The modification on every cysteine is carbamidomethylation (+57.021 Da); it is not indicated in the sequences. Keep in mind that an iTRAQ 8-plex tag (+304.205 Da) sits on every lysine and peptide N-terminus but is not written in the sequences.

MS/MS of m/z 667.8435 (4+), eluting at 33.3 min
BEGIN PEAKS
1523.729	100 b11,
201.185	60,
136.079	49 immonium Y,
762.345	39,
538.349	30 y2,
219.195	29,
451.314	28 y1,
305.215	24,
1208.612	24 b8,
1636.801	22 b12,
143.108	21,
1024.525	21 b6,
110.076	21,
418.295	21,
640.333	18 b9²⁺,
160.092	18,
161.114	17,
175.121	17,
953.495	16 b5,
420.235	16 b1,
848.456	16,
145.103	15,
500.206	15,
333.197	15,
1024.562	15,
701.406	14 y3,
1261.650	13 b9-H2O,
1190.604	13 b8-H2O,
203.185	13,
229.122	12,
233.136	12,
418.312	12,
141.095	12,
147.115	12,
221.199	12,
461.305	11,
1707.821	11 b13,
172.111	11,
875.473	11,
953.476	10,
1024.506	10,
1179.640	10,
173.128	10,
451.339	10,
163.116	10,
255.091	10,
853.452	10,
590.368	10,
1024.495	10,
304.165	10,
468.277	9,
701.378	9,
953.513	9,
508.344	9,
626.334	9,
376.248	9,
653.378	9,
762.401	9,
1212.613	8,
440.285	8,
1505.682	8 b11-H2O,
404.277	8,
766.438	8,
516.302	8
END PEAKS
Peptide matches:
  DRFTEAPSAEDLALFYSK, probability 0.99
Monoisotopic mass: 2667.4006 Da
Bond coverage: 11 of 17
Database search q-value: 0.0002
Protein match: acylaminoacyl-peptidase (Ahy_B02g060597, A0A445AJ02)
Residues: 678-695
Organism: Arachis hypogaea
Neutral mass: 2667.345 Da

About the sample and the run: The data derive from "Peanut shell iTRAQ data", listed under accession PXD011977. Derived from Arachis hypogaea. Sample conditions: run type: fraction series; material: shell; extract: high-pH reversed-phase peptide fraction; itraq channels: mixed treatment conditions. The proteins underwent trypsin digestion. Source instrument: TripleTOF 5600.